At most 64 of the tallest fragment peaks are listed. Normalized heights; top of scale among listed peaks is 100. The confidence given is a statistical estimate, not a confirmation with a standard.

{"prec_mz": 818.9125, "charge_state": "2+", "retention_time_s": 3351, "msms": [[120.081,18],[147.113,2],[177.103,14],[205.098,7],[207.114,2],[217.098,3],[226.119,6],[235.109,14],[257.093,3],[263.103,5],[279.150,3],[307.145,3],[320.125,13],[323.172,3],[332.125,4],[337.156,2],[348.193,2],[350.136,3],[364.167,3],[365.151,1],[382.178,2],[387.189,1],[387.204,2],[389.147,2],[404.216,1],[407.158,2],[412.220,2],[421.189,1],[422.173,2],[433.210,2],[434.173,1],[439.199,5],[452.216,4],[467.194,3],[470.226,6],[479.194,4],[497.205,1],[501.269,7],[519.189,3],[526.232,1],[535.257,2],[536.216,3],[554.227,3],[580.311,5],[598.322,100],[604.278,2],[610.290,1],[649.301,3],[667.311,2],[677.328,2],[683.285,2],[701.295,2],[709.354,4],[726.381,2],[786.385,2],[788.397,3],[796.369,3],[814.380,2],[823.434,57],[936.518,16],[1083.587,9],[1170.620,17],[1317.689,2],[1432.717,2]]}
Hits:
* GFDFSFLPQPPQEK (prob. 99%)
Modifications: none | Calculated mass: 1635.7933 Da | Mass error: +10.5 ppm | Share of listed intensity explained: 88% | Backbone bonds with an ion: 11 of 13 | Neutral mass: 1635.810 Da | Specificity: one end was not made by the enzyme | Residues whose order the peaks leave open: G1-F2, Q12-E13
Assignments: y5 598.322, y7 823.434, imm. F 120.081, y10 1170.620, y8 936.518, internal-FS 235.109, a2 177.103, b3 320.125, y9 1083.587, b2 205.098, y4 501.269, internal-PQ 226.119, y5-H2O 580.311, internal-FD 263.103, a4 439.199, internal-DFS-H2O 332.125, internal-PPQE 452.216, y6-NH3 709.354, internal-FSF-H2O 364.167, internal-DFS 350.136, b5 554.227, internal-FS-H2O 217.098, b4 467.194, b5-H2O 536.216, b7-H2O 796.369, internal-PQP 323.172, y12 1432.717, internal-PQPPQE 677.328, b6-H2O 683.285, b6 701.295, internal-FSF 382.178, b7 814.380, internal-FS-CO 207.114, a7 786.385, y7^2 412.220, y11 1317.689, y1 147.113, y6 726.381, internal-SFL 348.193, y3-NH3 387.189, internal-FDFS 497.205, a5 526.232, y3 404.216

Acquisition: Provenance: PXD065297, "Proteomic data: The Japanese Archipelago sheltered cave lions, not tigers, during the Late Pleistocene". Sample conditions: organism: Panthera tigris; material: bone; setting: modern museum specimen; extract: ammonium bicarbonate extraction, trypsin digestion. The peptides result from digestion with trypsin. Mass spectrometer: Orbitrap Exploris 480. Fragmentation method: HCD.